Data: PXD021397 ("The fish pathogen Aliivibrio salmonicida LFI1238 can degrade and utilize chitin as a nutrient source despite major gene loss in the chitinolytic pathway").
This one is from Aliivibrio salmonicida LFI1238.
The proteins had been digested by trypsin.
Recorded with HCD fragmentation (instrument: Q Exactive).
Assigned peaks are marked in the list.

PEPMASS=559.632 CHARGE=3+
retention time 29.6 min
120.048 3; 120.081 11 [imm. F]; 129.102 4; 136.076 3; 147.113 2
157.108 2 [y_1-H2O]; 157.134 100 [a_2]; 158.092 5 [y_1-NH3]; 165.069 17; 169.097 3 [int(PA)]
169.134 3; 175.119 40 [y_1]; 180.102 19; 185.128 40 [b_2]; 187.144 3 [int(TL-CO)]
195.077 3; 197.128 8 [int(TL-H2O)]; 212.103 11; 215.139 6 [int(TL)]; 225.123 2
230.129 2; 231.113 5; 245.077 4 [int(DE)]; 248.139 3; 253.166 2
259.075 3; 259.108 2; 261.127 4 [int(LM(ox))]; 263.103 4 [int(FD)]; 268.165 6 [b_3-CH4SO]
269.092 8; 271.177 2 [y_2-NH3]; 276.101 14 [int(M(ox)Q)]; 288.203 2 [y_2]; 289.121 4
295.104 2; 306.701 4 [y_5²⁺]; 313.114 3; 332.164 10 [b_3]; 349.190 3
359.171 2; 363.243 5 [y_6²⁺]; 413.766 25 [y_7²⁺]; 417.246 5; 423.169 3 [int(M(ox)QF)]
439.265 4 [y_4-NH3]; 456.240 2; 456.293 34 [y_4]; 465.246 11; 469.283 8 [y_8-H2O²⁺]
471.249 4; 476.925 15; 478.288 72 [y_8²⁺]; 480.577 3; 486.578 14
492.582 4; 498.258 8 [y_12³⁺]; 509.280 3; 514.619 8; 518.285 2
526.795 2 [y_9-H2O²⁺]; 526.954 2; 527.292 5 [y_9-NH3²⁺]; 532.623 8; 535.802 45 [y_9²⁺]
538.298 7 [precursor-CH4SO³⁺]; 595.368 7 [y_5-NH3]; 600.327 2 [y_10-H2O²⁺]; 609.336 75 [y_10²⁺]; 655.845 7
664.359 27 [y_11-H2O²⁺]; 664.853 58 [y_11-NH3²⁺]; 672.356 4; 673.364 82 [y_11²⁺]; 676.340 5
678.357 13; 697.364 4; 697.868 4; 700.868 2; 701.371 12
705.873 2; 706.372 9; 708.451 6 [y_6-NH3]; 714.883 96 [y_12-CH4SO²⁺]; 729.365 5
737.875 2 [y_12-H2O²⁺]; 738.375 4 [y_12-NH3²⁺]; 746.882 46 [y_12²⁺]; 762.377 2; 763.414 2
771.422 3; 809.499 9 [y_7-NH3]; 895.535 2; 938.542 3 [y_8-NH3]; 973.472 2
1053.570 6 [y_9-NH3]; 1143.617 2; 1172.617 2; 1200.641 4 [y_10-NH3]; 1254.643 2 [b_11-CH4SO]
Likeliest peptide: ALM(ox)QFDETLRPALR (99%)
Chemical formula: C73H121N21O22S
Calculated mass: 1675.8716 Da
Intensity explained: 77%
From protein: Small ribosomal subunit protein uS9 (rpsI, B6ELJ4)
Residues: 86-99